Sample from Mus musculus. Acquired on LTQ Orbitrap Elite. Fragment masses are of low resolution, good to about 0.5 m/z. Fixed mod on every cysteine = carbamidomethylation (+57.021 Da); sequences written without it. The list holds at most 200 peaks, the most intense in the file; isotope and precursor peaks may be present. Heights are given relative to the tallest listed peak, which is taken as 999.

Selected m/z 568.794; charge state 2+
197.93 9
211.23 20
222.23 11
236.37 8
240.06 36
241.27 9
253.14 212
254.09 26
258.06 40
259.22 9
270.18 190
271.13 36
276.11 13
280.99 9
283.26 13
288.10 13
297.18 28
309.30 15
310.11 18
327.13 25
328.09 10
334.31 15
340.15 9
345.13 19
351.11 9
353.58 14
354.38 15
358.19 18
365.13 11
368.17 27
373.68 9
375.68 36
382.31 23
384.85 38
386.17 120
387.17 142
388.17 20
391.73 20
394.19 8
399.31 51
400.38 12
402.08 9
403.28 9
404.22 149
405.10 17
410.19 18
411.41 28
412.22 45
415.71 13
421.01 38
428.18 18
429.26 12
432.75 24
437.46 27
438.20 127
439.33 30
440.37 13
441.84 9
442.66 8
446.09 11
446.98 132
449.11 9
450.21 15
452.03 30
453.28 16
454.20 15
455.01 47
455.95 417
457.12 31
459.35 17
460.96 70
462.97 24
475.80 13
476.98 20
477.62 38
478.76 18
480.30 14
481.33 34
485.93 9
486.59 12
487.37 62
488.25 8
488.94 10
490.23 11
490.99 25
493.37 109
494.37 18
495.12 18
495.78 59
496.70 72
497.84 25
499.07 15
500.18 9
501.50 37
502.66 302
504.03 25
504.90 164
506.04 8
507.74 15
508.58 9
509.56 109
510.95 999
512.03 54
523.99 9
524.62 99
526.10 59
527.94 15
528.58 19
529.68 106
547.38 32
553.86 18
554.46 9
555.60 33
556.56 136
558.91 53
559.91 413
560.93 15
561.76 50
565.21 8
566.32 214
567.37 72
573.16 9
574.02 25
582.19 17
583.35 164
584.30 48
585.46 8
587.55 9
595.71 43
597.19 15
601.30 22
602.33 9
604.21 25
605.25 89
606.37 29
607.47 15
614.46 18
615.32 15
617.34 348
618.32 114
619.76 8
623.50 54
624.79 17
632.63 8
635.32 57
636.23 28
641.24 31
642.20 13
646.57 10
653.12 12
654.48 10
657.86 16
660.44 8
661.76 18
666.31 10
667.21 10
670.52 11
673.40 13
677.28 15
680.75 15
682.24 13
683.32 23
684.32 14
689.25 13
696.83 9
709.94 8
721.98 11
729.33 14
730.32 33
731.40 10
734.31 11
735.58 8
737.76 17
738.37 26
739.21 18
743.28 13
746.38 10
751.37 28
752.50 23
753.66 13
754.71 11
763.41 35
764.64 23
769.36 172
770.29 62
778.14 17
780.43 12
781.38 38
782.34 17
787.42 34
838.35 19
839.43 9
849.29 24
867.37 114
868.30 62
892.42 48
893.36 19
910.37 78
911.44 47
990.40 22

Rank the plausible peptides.
LRPAKS(ph)QEK, 99%

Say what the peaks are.
precursor-H2O 2+ at 559.91; b5 at 566.32; b2-NH3 at 253.14; b2 at 270.18; y7-H3PO4 at 769.36; y3 at 404.22; y3-NH3 at 387.17; b8-H3PO4 2+ at 446.98; b4 at 438.20; y3-H2O or y6 2+ at 386.17; y7 at 867.37; b5 isotope at 567.37; y7 isotope at 868.30; b6-H3PO4 at 635.32; b8-H3PO4 at 892.42; b7-H3PO4 at 763.41; b4 isotope at 439.33; b6-H3PO4 isotope at 636.23; y5-H3PO4 at 601.30; b8 at 990.40; y3-NH3 isotope at 388.17; b8-H3PO4 isotope at 893.36; y3 isotope at 405.10; y5-H3PO4 isotope at 602.33

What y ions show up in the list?
y3 and y7.

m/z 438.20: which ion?
m/z 438.20, ion b4, the first 4 residues (LRPA), charge 1+.